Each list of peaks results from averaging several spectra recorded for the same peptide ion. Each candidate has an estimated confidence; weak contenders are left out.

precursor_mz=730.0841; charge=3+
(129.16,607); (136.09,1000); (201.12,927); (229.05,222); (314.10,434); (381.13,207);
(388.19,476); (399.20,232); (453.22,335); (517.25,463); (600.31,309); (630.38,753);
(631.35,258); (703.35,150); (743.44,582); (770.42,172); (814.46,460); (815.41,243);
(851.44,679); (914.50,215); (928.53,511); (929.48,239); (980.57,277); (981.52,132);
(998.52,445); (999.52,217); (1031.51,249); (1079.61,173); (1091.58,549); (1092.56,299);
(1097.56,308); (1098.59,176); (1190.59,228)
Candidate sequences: {"EVGIKPNIFVYNALLEALGK": "near certain, 99%"}
Elemental formula: C103H166N24O28
Explained intensity: 84%
Cleavages seen: 11 of 19
Residues whose order the peaks leave open: E1-V2, G3-I4, K5-I8, A17-K20
Ion assignments:
y1-H2O 129.16
immonium Y 136.09
a2 201.12
b2 229.05
b4-H2O 381.13
y4 388.19
b4 399.20
y5 517.25
y6 630.38
y6 isotope 631.35
y7 743.44
y8 814.46
y8 isotope 815.41
b8 851.44
y9 928.53
y9 isotope 929.48
y18^2 or b9-H2O 980.57
b9 998.52
b9 isotope 999.52
b10-H2O 1079.61
y10 1091.58
y10 isotope 1092.56
b10 1097.56
b10 isotope 1098.59
y11 1190.59

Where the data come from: The material is from Zea mays. How were the ions fragmented? By HCD. MS2 resolution: low (0.5 m/z tolerance).